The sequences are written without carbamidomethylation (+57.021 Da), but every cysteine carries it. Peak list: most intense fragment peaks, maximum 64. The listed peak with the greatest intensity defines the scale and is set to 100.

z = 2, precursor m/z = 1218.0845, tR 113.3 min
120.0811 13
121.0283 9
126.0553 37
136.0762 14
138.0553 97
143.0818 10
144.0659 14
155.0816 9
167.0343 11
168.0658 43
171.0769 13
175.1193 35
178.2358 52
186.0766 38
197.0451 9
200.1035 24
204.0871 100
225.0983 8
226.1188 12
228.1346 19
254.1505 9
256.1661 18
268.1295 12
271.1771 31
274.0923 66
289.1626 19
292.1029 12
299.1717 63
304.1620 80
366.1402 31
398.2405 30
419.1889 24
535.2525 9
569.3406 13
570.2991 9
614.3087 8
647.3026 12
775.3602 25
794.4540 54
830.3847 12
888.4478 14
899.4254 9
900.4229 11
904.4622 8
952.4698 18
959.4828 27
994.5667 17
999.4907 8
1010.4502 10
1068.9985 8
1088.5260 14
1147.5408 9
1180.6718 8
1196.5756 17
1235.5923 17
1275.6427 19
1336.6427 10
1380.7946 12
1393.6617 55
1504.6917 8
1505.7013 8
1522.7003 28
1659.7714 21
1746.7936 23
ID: (carb)-VGVVQYSHEGTFEAIQLDDER
Probability correct: 90%
PTMs: carbamylation on the N-terminus
Formula: C105H159N29O38
Calculated monoisotopic mass: 2434.1401 Da
Precursor error: +5.9 ppm
Share of listed intensity explained: 45%
Cleavages seen: 18 of 20
Protein match: Collagen alpha-2(VI) chain (COL6A2, P12110)
Position in protein: 660-680
Taxon: Homo sapiens
Observed mass: 2434.154 Da
Annotated peaks: 120.0811 -> immonium F | 136.0762 -> immonium Y | 143.0818 -> b1 | 175.1193 -> y1 | 200.1035 -> b2 | 225.0983 -> internal-SH | 228.1346 -> internal-VQ | 256.1661 -> internal-GVV | 271.1771 -> a3 | 299.1717 -> b3 | 304.1620 -> y2 | 398.2405 -> b4 | 419.1889 -> y3 | 647.3026 -> y5 | 775.3602 -> y6 | 830.3847 -> y14^2+ | 888.4478 -> y7 | 959.4828 -> y8 | 1010.4502 -> y17-H2O^2+ | 1068.9985 -> y18^2+ | 1088.5260 -> y9 | 1235.5923 -> y10 | 1336.6427 -> y11 | 1393.6617 -> y12 | 1504.6917 -> y13-H2O | 1505.7013 -> y13-H2O isotope | 1522.7003 -> y13 | 1659.7714 -> y14 | 1746.7936 -> y15

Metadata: The material is from Homo sapiens. Proteins were subjected to digestion with trypsin. MS2 spectra: HCD, acquired on Orbitrap Fusion Lumos.